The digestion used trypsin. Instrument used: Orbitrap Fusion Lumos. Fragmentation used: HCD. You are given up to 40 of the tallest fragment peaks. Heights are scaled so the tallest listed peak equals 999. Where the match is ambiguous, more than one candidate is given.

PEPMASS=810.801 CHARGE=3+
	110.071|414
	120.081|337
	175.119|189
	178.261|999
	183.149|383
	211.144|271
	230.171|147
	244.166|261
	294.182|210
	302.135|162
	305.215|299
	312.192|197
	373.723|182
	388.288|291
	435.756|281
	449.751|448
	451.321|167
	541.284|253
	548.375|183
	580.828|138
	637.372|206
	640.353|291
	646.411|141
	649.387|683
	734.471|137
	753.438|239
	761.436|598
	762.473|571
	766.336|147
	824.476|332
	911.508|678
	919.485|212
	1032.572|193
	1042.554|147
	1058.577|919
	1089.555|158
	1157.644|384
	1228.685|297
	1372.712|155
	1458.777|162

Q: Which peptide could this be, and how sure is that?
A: TK[TMTpro]DLPITEAVFSALVTGHAR
Reliability: 0.90
Other contenders: none close

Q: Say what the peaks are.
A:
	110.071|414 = Imm-H
	120.081|337 = Imm-F
	175.119|189 = y1
	178.261|999 = unassigned
	183.149|383 = internal LP-CO
	211.144|271 = internal LP
	230.171|147 = unassigned
	244.166|261 = unassigned
	294.182|210 = internal PIT-H2O
	302.135|162 = internal TEA
	305.215|299 = intact tag
	312.192|197 = internal PIT
	373.723|182 = unassigned
	388.288|291 = unassigned
	435.756|281 = unassigned
	449.751|448 = unassigned
	451.321|167 = unassigned
	541.284|253 = y5
	548.375|183 = unassigned
	580.828|138 = unassigned
	637.372|206 = b9²⁺
	640.353|291 = y6
	646.411|141 = unassigned
	649.387|683 = b3
	734.471|137 = a4
	753.438|239 = y7
	761.436|598 = unassigned
	762.473|571 = b4
	766.336|147 = unassigned
	824.476|332 = y8
	911.508|678 = y9
	919.485|212 = unassigned
	1032.572|193 = unassigned
	1042.554|147 = unassigned
	1058.577|919 = y10
	1089.555|158 = unassigned
	1157.644|384 = y11
	1228.685|297 = y12
	1372.712|155 = unassigned
	1458.777|162 = y14

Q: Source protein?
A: Leucine-rich PPR motif-containing protein, mitochondrial (Lrpprc, Q6PB66), residues 224 to 243.